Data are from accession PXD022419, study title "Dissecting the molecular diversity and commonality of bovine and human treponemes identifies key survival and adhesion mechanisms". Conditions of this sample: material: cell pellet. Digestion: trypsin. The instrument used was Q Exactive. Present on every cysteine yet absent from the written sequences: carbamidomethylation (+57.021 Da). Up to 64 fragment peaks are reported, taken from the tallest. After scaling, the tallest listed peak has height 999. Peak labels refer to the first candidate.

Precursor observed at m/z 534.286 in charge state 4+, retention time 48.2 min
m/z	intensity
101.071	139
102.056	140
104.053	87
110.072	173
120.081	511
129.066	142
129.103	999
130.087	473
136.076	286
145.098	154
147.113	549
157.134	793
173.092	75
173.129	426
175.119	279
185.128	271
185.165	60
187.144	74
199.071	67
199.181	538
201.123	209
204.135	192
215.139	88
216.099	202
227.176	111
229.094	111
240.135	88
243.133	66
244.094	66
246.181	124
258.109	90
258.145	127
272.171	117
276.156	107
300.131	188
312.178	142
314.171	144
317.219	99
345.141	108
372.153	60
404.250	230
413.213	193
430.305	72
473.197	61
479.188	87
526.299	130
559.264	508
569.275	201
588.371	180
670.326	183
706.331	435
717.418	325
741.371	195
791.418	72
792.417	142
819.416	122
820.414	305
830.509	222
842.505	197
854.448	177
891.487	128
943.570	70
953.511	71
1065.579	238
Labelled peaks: {"175.119": "y1 +R", "312.178": "y2 +H", "569.275": "y5 +GAE", "670.326": "y6 +T", "741.371": "y7 +A", "854.448": "y8 +L", "953.511": "y9 +V", "173.092": "b2 +TA", "145.098": "a2", "102.056": "imm. E", "110.072": "imm. H", "136.076": "imm. Y"}
Shortlist:
1. TADKTYTSLTVVLATGAEHR, strong
Elemental formula: C92H152N26O32 | Share of listed intensity explained: 16% | Bonds covered: 8 of 19 | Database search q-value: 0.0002 | Protein match: Thioredoxin reductase (trxB, A0A0B7GWQ5) | Location: 97-116 | Observed mass: 2133.115 Da
Apparently also in the isolation window: IINNALLLGK, 2+, precursor 534.84. Ions: y1 147.113, y2 204.135, b2 227.176, y3 317.219, y4 430.305, b5 526.299, y8 842.505